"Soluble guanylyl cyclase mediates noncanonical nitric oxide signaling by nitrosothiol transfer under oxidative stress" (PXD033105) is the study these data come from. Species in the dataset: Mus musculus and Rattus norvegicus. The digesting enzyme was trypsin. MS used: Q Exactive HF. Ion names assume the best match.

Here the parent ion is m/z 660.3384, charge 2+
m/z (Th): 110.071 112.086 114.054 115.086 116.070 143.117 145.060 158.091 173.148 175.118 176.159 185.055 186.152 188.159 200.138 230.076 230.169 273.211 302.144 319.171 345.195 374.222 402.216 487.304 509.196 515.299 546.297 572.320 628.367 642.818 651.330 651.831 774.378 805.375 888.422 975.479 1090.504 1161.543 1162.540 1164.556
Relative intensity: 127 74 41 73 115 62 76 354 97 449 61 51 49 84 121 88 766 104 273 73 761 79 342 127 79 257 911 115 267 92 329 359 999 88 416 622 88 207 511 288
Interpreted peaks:
774.378 → b6+
546.297 → y5+
230.169 → tag ion
345.195 → b1+
975.479 → y10+
175.118 → y1+
888.422 → b7+
651.831 → p-NH3++
158.091 → y1-NH3+
402.216 → b2+
651.330 → p-H2O++
302.144 → y3-NH3+
515.299 → b3+
487.304 → a3+
572.320 → b4+
230.076 → internal DN
805.375 → y8+
374.222 → a2+
145.060 → internal GS
112.086 → imm. R-NH3
319.171 → y3+
Leading candidate: [+229.1629]-DGLGSDNIGSR [0.99]
Modifications: a TMT 6/10/11-plex tag on the N-terminus
Observed mass: 1318.662 Da